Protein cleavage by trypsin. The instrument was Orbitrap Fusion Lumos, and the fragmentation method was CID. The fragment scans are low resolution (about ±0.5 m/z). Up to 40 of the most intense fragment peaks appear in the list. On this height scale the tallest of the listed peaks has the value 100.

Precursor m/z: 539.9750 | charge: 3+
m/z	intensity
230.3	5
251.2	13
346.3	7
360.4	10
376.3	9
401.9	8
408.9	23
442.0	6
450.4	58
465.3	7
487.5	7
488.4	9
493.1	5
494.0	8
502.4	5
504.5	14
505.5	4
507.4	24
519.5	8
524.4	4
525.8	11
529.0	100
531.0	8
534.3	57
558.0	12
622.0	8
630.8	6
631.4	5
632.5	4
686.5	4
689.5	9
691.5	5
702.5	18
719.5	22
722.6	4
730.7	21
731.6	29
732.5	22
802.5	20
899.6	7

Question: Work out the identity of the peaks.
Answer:
| m/z | ion |
|---|---|
| 450.4 | b5^2+ |
| 534.3 | precursor-H2O^3+ |
| 719.5 | y4 |
| 702.5 | y4-NH3 |
| 504.5 | y2 |
| 558.0 | b7^2+ |
| 360.4 | y4^2+ |
| 376.3 | y1 |
| 488.4 | y6^2+ |
| 622.0 | b8^2+ |
| 494.0 | b6^2+ |
| 899.6 | b5 |
| 487.5 | y2-NH3 |
| 502.4 | a2 |
| 505.5 | y2 13C |

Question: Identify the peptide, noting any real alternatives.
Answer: [TMT6plex]-YHIQQSQQK[TMT6plex] [0.98]